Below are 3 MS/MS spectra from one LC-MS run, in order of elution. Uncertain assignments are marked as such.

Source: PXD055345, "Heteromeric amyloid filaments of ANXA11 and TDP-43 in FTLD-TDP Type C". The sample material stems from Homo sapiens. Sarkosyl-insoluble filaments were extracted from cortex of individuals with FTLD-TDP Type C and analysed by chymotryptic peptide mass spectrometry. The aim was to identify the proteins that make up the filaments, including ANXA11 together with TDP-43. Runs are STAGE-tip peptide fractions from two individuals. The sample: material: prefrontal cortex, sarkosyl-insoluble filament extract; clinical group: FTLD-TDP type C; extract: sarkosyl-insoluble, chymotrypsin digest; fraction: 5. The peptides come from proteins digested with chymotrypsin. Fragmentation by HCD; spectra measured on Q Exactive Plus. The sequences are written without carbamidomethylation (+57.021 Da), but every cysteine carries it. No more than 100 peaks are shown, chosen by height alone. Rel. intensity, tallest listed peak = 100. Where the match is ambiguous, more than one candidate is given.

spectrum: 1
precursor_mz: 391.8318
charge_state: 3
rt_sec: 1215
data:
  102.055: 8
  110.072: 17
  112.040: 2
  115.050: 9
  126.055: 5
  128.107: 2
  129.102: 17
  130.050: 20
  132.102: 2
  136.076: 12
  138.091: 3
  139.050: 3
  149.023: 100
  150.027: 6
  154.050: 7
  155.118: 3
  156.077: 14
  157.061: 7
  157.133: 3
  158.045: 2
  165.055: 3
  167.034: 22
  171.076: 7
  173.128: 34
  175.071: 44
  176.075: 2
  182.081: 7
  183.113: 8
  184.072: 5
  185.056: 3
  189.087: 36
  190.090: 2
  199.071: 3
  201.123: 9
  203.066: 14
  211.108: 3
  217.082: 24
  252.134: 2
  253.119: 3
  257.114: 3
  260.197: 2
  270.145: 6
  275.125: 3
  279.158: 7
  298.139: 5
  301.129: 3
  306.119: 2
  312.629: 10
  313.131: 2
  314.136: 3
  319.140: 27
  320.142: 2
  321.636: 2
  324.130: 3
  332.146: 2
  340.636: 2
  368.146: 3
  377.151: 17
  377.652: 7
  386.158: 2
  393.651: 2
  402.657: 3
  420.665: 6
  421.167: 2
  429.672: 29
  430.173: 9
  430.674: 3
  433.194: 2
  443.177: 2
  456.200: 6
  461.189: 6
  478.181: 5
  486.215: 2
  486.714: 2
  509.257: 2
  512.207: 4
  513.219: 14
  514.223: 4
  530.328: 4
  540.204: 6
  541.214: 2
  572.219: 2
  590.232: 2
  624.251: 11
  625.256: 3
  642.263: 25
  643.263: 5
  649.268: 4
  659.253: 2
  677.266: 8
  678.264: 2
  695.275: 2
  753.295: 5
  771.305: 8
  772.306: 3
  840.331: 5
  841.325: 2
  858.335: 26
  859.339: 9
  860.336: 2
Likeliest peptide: DSISEEGHHY (confidence 0.99)
Peak labels: [(182.08, "y1"), (319.14, "y2"), (456.20, "y3"), (513.22, "y4"), (257.11, "y4^2"), (642.26, "y5"), (321.64, "y5^2"), (771.31, "y6"), (386.16, "y6^2"), (858.34, "y7"), (429.67, "y7^2"), (486.22, "y8^2"), (203.07, "b2"), (301.13, "y2-H2O"), (624.25, "y5-H2O"), (312.63, "y5-H2O^2"), (753.30, "y6-H2O"), (377.15, "y6-H2O^2"), (840.33, "y7-H2O"), (420.67, "y7-H2O^2"), (185.06, "b2-H2O"), (298.14, "b3-H2O"), (175.07, "a2"), (306.12, "internal-EGH-H2O"), (324.13, "internal-EGH"), (332.15, "internal-GHH"), (461.19, "internal-EGHH"), (102.06, "Imm-E"), (110.07, "Imm-H"), (136.08, "Imm-Y"), (176.08, "a2 M+1"), (313.13, "y5-H2O^2 M+1"), (320.14, "y2 M+1"), (377.65, "y6-H2O^2 M+1"), (421.17, "y7-H2O^2 M+1"), (430.17, "y7^2 M+1"), (430.67, "y7^2 M+2"), (486.71, "y8^2 M+1"), (514.22, "y4 M+1"), (625.26, "y5-H2O M+1"), (643.26, "y5 M+1"), (772.31, "y6 M+1"), (859.34, "y7 M+1"), (860.34, "y7 M+2")]

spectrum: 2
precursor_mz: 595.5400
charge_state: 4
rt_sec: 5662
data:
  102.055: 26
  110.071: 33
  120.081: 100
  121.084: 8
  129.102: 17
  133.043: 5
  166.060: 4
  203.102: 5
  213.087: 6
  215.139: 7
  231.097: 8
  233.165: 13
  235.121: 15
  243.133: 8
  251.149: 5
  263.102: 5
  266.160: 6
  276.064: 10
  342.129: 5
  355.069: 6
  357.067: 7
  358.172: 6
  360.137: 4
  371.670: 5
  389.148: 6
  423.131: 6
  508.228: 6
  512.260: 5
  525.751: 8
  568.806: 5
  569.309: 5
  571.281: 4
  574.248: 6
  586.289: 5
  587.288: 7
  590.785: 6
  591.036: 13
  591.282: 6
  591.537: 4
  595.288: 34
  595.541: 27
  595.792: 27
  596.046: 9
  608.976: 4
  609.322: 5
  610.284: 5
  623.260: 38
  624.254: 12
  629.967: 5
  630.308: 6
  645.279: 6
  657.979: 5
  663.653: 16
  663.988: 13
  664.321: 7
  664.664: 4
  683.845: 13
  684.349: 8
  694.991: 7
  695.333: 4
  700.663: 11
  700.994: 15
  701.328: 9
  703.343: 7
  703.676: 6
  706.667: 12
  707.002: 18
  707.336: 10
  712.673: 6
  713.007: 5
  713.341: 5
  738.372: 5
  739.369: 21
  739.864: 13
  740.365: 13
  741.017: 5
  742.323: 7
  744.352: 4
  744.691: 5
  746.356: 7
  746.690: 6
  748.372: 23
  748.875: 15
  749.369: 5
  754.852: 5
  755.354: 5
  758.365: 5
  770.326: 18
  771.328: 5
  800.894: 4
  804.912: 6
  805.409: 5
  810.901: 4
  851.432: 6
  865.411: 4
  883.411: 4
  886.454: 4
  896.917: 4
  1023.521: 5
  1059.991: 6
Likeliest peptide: no peptide assigned

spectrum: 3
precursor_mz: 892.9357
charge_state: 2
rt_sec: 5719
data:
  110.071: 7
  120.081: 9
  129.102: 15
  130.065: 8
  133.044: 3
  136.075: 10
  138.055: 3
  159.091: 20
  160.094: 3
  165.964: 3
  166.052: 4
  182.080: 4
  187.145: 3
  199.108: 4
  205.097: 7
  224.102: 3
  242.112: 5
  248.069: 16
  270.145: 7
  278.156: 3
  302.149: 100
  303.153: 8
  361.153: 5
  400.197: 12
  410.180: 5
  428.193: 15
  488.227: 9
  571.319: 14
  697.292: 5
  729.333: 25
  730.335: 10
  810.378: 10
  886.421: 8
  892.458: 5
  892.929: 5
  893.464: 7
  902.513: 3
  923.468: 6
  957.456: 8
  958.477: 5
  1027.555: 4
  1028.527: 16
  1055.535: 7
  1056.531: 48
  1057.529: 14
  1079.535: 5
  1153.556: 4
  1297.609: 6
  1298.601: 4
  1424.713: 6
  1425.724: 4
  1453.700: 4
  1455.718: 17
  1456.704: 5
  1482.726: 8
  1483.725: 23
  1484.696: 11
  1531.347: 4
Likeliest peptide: SRIVN[Deamidated]GEEAVPGSWPW (confidence 0.85)
Peak labels: [(205.10, "y1"), (302.15, "y2"), (488.23, "y3"), (729.33, "y6"), (571.32, "b5"), (886.42, "b8"), (957.46, "b9"), (1056.53, "b10"), (1483.73, "b14"), (1028.53, "a10"), (1455.72, "a14"), (892.93, "parent^2"), (224.10, "internal-PGS-H2O"), (242.11, "internal-PGS"), (428.19, "internal-PGSW"), (159.09, "Imm-W"), (160.09, "Imm-W M+1"), (303.15, "y2 M+1"), (730.34, "y6 M+1"), (1057.53, "b10 M+1")]